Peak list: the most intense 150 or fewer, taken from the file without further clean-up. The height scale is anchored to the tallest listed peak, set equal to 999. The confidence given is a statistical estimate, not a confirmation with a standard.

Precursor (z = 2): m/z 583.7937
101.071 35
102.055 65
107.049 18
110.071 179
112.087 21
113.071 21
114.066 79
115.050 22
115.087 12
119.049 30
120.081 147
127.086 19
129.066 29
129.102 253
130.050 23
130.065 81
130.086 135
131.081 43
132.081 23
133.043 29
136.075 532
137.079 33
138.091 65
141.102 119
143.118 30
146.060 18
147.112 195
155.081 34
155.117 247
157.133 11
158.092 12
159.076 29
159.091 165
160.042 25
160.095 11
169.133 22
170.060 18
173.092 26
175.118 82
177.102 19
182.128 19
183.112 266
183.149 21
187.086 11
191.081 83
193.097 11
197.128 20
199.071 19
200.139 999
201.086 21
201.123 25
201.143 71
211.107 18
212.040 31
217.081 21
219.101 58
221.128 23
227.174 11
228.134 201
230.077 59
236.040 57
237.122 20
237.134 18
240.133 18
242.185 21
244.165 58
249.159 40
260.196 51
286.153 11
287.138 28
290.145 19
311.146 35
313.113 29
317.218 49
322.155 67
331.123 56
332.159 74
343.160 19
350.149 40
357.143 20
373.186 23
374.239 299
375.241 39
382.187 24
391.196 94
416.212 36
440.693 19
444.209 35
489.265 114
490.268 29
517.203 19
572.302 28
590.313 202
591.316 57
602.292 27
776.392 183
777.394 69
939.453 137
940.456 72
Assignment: NLYWTDGGLK
How sure: 0.99
Alternatives: none
Mods: none; Intensity explained: 61%; Bond coverage: 8 of 9
Interpreted peaks:
200.139	a2
136.075	imm. Y
374.239	y4
129.102	y1-H2O
590.313	y6
228.134	b2
147.112	y1
776.392	y7
159.091	imm. W
939.453	y8
130.086	y1-NH3
489.265	y5
391.196	b3
940.456	y8 13C
201.143	a2 13C
777.394	y7 13C
322.155	int. YW-CO
230.077	int. DGG
591.316	y6 13C
331.123	int. TDGG
260.196	y2
317.218	y3
350.149	int. YW
375.241	y4 13C
137.079	imm. Y 13C
490.268	y5 13C
572.302	y6-H2O
373.186	b3-H2O
115.050	int. GG
217.081	int. TD
242.185	y2-H2O
343.160	int. DGGL
199.071	int. TD-H2O
211.107	b2-NH3
160.095	imm. W 13C

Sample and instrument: Sample species: Rattus norvegicus. Experimental condition: method: nanoLC-MS/MS, data-dependent acquisition, label-free. Digest: trypsin.